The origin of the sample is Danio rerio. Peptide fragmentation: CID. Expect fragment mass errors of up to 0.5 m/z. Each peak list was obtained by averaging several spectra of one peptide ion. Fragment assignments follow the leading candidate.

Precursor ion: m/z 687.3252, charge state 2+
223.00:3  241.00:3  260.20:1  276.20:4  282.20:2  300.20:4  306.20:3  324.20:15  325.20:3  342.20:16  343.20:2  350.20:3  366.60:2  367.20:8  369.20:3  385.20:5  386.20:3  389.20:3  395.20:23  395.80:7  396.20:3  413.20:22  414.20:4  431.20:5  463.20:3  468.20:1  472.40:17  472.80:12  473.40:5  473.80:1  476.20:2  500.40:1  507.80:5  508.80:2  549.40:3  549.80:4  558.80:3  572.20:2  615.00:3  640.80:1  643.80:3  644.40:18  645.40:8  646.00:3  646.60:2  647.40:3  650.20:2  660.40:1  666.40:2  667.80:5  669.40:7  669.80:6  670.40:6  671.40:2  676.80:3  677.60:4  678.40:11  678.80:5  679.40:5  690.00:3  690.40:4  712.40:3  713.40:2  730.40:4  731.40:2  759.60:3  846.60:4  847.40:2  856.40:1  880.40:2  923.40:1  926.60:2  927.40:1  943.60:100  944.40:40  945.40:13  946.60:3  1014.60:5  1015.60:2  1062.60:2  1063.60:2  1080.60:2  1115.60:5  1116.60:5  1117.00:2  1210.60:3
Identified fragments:
* 276.20 = y2
* 389.20 = y3
* 476.20 = y4
* 644.40 = y6
* 846.60 = y8
* 943.60 = y9
* 472.40 = y9++
* 1014.60 = y10
* 507.80 = y10++
* 1115.60 = y11
* 431.20 = b4
* 730.40 = b7
* 342.20 = b3-H2O
* 413.20 = b4-H2O
* 712.40 = b7-H2O
* 880.40 = b9-H2O
* 1080.60 = b11-H2O
* 678.40 = prec-H2O++
* 645.40 = y6 iso1
* 713.40 = b7-H2O iso1
* 731.40 = b7 iso1
* 847.40 = y8 iso1
* 944.40 = y9 iso1
* 1015.60 = y10 iso1
Possible peptides:
- EETAPSDPASIEK | 0.99
Modified residues: none | Elemental formula: C57H92N14O25 | Theoretical neutral mass: 1372.6358 Da | Bond coverage: 8 of 12 | Residues the ladder does not order: S6-D7, P8-A9, E12-K13